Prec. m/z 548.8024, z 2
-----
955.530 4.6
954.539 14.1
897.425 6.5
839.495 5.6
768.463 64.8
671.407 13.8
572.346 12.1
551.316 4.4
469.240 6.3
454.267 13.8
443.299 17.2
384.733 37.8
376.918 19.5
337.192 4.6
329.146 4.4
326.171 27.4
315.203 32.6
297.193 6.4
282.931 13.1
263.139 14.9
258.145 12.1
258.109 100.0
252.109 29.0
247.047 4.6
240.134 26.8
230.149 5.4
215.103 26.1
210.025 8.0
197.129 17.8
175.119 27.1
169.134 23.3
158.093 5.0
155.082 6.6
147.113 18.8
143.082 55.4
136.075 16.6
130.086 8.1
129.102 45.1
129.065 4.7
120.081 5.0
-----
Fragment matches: y1 (147.11), y3 (315.20), y4 (443.30), y5 (572.35), y6 (671.41), y7 (768.46), y7++ (384.73), y8 (839.50), b1 (143.08), b2 (258.11), b3 (329.15), y1-H2O (129.10), y1-NH3 (130.09), y3-H2O (297.19), internal PV-CO (169.13), internal PV (197.13), internal EK-CO (230.15), internal EK-H2O (240.13), internal EK (258.15), internal PVE (326.17), internal PVEK (454.27), internal PVEKP (551.32)
Match: [Carbamyl]-VDAPVEKPAK
Confidence in the match: probable, 85%
Alternatives: another sequence or form - unlikely, 15%
Modifications: carbamylation on the N-terminus; Chemical formula: C48H81N13O16; Calculated mass: 1095.5924 Da; Backbone bonds with an ion: 8 of 9; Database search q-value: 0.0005; Precursor neutral mass: 1095.590 Da; Order taken from the database: P8-A9

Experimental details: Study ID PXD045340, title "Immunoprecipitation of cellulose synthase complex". The biological source of the sample is Arabidopsis thaliana. Recorded for this sample: material: seedlings; genotype: expressing LTi6b-GFP; treatment: control bait LTi6b-GFP; time: 10 days old; extract: GFP-Trap immunoprecipitation, on-bead trypsin digest. Enzyme: trypsin. Mass spectrometer Q Exactive, fragmentation HCD.